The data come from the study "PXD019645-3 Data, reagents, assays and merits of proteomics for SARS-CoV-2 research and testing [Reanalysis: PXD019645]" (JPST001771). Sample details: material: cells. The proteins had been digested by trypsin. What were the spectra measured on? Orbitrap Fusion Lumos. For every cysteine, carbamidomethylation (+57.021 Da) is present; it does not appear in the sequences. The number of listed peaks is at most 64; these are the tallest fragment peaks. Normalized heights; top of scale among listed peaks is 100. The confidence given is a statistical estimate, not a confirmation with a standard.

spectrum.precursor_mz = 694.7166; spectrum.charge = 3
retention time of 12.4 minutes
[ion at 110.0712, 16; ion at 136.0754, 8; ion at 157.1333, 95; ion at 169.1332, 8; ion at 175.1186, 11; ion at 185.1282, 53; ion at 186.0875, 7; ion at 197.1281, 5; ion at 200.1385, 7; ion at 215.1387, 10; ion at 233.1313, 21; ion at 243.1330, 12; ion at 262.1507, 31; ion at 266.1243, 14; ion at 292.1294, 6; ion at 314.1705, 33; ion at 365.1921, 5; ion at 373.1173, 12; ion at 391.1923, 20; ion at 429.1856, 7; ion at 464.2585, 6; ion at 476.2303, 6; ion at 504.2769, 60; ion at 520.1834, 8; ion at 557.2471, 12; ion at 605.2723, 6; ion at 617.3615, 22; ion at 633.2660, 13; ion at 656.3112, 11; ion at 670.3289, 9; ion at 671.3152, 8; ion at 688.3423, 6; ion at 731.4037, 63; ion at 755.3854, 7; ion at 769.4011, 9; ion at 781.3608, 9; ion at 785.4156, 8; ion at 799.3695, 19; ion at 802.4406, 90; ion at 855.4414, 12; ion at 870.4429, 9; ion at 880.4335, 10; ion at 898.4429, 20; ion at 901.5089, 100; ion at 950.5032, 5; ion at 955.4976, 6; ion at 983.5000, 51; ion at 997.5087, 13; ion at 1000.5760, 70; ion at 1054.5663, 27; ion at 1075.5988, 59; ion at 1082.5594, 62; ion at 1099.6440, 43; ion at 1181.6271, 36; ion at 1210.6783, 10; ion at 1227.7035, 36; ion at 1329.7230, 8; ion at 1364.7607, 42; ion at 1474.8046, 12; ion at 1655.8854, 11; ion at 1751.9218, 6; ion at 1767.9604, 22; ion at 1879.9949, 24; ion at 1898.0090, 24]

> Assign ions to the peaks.
* 175.1186 = y1+
* 262.1507 = y2+
* 391.1923 = y3+
* 504.2769 = y4+
* 617.3615 = y5+
* 731.4037 = y6+
* 802.4406 = y7+
* 901.5089 = y8+
* 1000.5760 = y9+
* 1099.6440 = y10+
* 1227.7035 = y11+
* 1364.7607 = y12+
* 1655.8854 = y14+
* 1898.0090 = y16+
* 185.1282 = b2+
* 314.1705 = b3+
* 855.4414 = b7+
* 983.5000 = b8+
* 1082.5594 = b9+
* 1181.6271 = b10+
* 785.4156 = y7-NH3+
* 1210.6783 = y11-NH3+
* 1474.8046 = y13-H2O+
* 1879.9949 = y16-H2O+
* 157.1333 = a2+
* 955.4976 = a8+
* 1054.5663 = a9+
* 186.0875 = int AN
* 215.1387 = int LE-CO
* 243.1330 = int LE
* 266.1243 = int QH
* 292.1294 = int YQ
* 365.1921 = int HQV
* 429.1856 = int YQH
* 464.2585 = int HQVV
* 557.2471 = int YQHQ
* 110.0712 = imm(H)
* 136.0754 = imm(Y)

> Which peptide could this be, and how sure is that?
ALEIYQHQVVVANILESR, almost certain

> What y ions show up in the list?
y1, y2, y3, y4, y5, y6, y7, y8, y9, y10, y11, y12, y14 and y16.